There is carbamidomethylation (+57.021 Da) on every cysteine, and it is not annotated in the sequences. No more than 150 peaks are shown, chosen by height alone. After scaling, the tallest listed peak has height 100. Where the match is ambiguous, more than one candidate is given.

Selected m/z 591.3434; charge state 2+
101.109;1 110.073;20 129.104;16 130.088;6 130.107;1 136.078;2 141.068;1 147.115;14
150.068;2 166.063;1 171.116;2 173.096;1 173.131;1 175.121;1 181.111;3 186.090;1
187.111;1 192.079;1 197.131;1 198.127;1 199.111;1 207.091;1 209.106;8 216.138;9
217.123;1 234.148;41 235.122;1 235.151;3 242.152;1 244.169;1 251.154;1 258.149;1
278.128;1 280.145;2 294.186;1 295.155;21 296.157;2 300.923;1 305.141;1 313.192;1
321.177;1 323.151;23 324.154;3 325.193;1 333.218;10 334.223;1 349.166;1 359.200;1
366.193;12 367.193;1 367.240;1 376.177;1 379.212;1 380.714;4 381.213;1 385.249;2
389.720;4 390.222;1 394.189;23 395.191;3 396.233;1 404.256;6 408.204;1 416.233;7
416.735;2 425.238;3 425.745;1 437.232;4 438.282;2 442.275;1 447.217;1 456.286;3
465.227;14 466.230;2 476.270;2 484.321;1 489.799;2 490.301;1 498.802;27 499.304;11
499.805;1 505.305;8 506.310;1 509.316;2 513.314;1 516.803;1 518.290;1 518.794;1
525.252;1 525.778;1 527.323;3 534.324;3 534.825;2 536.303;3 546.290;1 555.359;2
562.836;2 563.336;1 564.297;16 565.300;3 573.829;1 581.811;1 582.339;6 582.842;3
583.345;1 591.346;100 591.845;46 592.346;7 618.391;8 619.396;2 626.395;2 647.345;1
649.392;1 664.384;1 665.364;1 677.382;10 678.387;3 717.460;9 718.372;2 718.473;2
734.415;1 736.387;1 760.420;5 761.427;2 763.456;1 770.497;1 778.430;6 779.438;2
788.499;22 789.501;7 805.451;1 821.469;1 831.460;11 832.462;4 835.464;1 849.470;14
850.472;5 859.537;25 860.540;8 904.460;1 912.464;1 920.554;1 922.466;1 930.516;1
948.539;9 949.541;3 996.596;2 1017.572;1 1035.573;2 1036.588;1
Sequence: GGAHAAVITAVSK 99%
PTMs: none; Mass error: +13.4 ppm; Intensity explained: 91%; Precursor neutral mass: 1180.672 Da; Peptide ends: one end was not made by the enzyme; Residues whose order the peaks leave open: none
Fragment ions: 147.115 (y1+); 234.148 (y2+); 333.218 (y3+); 404.256 (y4+); 505.305 (y5+); 618.391 (y6+); 717.460 (y7+); 788.499 (y8+); 859.537 (y9+); 996.596 (y10+); 498.802 (y10++); 534.324 (y11++); 562.836 (y12++); 186.090 (b3+); 323.151 (b4+); 394.189 (b5+); 465.227 (b6+); 564.297 (b7+); 677.382 (b8+); 778.430 (b9+); 389.720 (b9++); 849.470 (b10+); 425.238 (b10++); 948.539 (b11+); 1035.573 (b12+); 518.290 (b12++); 129.104 (y1-H2O+); 130.088 (y1-NH3+); 216.138 (y2-H2O+); 217.123 (y2-NH3+); 489.799 (y10-H2O++); 305.141 (b4-H2O+); 376.177 (b5-H2O+); 447.217 (b6-H2O+); 546.290 (b7-H2O+); 760.420 (b9-H2O+); 380.714 (b9-H2O++); 831.460 (b10-H2O+); 416.233 (b10-H2O++); 295.155 (a4+); 366.193 (a5+); 437.232 (a6+); 536.303 (a7+); 821.469 (a10+); 582.339 (p-H2O++); 591.346 (p++); 171.116 (int. AV); 173.096 (int. TA); 181.111 (int. AH-CO); 187.111 (int. VS); 209.106 (int. AH); 242.152 (int. AAV); 258.149 (int. AVS); 280.145 (int. AHA); 359.200 (int. TAVS); 379.212 (int. HAAV); 385.249 (int. AVIT); 101.109 (imm(K)); 110.073 (imm(H)); 130.107 (y1-H2O+ M+1); 235.151 (y2+ M+1); 296.157 (a4+ M+1); 324.154 (b4+ M+1); 334.223 (y3+ M+1); 381.213 (b9-H2O++ M+1); 390.222 (b9++ M+1); 395.191 (b5+ M+1); 416.735 (b10-H2O++ M+1); 466.230 (b6+ M+1); 490.301 (y10-H2O++ M+1); 499.304 (y10++ M+1); 499.805 (y10++ M+2); 506.310 (y5+ M+1); 518.794 (b12++ M+1); 534.825 (y11++ M+1); 563.336 (y12++ M+1); 565.300 (b7+ M+1); 582.842 (p-H2O++ M+1); 583.345 (p-H2O++ M+2); 591.845 (p++ M+1); 592.346 (p++ M+2); 619.396 (y6+ M+1); 678.387 (b8+ M+1); 761.427 (b9-H2O+ M+1); 779.438 (b9+ M+1); 789.501 (y8+ M+1); 832.462 (b10-H2O+ M+1); 850.472 (b10+ M+1); 860.540 (y9+ M+1); 949.541 (b11+ M+1)

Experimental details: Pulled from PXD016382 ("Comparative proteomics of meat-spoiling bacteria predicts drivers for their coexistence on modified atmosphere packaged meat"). The digestion used trypsin. Mass spectrometer Q Exactive HF-X, fragmentation HCD.